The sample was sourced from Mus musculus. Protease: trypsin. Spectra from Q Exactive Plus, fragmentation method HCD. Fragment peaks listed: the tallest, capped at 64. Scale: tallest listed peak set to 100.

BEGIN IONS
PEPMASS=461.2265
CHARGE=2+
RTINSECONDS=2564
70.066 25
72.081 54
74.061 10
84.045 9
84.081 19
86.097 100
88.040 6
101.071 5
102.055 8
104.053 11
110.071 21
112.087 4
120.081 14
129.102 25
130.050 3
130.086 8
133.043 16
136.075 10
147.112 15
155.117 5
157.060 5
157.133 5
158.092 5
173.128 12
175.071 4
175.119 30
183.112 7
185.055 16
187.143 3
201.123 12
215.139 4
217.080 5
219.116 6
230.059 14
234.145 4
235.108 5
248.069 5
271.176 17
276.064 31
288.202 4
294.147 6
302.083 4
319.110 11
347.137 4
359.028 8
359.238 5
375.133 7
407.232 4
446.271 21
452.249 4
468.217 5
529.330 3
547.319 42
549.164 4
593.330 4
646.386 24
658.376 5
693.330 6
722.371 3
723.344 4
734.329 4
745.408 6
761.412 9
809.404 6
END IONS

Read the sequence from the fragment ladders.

Precursor: m/z 461.2265; charge: 2+; neutral mass: 920.438 Da.

The y series is read from the C-terminus and starts from water plus a proton (19.018):
y1 175.119: +156.101 = R
y2 288.202: +113.083 = L/I
y3 359.238: +71.036 = A
y4 446.271: +87.033 = S
y5 547.319: +101.048 = T
y6 646.386: +99.067 = V
y7 761.412: +115.026 = D
MH+ exceeds the last y ion by 160.03, corresponding to C(+57.02)

b series from the N-terminal end, starting value H+ (1.007):
b2 276.064: +275.057 = a gap, perhaps C(+57.02) + D
b3 375.133: +99.069 = V

The matched sequence, C[+57.0215]DVTSALR, has a theoretical mass of 920.439 Da. Telling L from I takes more than these masses.

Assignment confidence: 0.99
Assigned peaks: {"86.097": "L/I immonium", "72.081": "V immonium", "547.319": "y5", "276.064": "b2", "175.119": "y1", "646.386": "y6", "446.271": "y4", "271.176": "y2-NH3", "133.043": "a1", "201.123": "int VT", "173.128": "int VT-CO", "74.061": "T immonium", "761.412": "y7", "183.112": "int VT-H2O", "375.133": "b3", "88.040": "D immonium", "158.092": "y1-NH3", "359.238": "y3", "248.069": "a2", "288.202": "y2", "112.087": "R-NH3 immonium", "347.137": "a3"}